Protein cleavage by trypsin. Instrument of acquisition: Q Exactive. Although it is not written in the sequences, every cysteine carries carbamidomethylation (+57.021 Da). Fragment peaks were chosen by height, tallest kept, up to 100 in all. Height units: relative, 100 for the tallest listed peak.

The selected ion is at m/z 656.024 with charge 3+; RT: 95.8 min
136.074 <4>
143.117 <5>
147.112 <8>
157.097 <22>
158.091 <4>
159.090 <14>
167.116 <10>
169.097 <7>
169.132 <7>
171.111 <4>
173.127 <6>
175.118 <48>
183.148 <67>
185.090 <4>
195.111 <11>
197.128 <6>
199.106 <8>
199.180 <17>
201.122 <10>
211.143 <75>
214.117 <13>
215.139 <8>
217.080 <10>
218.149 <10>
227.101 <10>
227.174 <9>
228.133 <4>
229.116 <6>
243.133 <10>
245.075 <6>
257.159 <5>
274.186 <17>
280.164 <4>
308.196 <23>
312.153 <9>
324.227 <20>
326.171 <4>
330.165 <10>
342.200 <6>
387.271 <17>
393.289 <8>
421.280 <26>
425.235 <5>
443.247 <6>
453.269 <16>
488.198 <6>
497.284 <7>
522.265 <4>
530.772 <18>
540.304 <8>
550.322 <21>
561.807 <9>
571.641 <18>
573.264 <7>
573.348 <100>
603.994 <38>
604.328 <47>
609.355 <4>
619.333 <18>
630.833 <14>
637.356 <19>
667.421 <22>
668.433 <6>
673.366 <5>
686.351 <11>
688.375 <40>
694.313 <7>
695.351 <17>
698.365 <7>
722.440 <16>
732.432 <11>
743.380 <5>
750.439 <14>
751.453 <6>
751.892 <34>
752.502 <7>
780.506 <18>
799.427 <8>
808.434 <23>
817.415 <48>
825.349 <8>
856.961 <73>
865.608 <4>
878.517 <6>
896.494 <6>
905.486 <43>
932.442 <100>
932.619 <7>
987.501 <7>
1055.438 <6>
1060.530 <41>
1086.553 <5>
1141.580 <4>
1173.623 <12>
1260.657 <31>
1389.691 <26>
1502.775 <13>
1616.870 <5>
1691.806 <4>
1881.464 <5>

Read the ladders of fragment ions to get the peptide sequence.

At charge 3+, a precursor m/z of 656.024 gives a neutral mass of 1965.050 Da.

y ladder, starting at 19.018 for water plus a proton, read from the C-terminus:
y1 175.118: +156.100 = R
y2 274.186: +99.068 = V
y3 387.271: +113.085 = L/I
y4 573.348: +186.077 = W
y5 688.375: +115.027 = D
y6 817.415: +129.040 = E
y7 932.442: +115.027 = D
y8 1060.530: +128.088 = K
y9 1173.623: +113.093 = L/I
y10 1260.657: +87.034 = S
y11 1389.691: +129.034 = E
y12 1502.775: +113.084 = L/I
Final y -> MH+: 463.28 = a stretch that the mass alone does not identify

What the steps support is <gap 463.28>LESLKDEDWLVR; they leave the rest open. Read L as L or I.

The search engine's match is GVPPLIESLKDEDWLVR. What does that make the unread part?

GVPPL accounts for the 463.28 gap (calc. 463.279).
Peptide mass: 1965.057 Da (calculated).

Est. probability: 99%
Ion assignments: 175.118 y1 | 274.186 y2 | 387.271 y3 | 573.348 y4 | 688.375 y5 | 817.415 y6 | 932.442 y7 | 1060.530 y8 | 530.772 y8++ | 1173.623 y9 | 1260.657 y10 | 630.833 y10++ | 1389.691 y11 | 695.351 y11++ | 1502.775 y12 | 751.892 y12++ | 808.434 y13++ | 856.961 y14++ | 571.641 y14+++ | 905.486 y15++ | 603.994 y15+++ | 157.097 b2 | 158.091 y1-NH3 | 257.159 y2-NH3 | 522.265 y8-NH3++ | 686.351 y11-H2O++ | 743.380 y12-NH3++ | 799.427 y13-H2O++ | 167.116 int(PP-CO) | 169.132 int(VP-CO) | 173.127 int(SL-CO) | 183.148 int(PL-CO) | 195.111 int(PP) | 197.128 int(VP) | 199.180 int(LI-CO) | 201.122 int(SL) | 211.143 int(PL) | 215.139 int(IE-CO) | 217.080 int(ES) | 227.174 int(LI) | 243.133 int(IE) | 245.075 int(DE) | 308.196 int(PPL) | 312.153 int(IES-H2O) | 324.227 int(PLI) | 330.165 int(IES) | 421.280 int(PPLI) | 443.247 int(LIES) | 453.269 int(PLIE) | 488.198 int(KDED) | 540.304 int(PLIES) | 550.322 int(PPLIE) | 637.356 int(PPLIES) | 159.090 imm W | 604.328 y15+++ isotope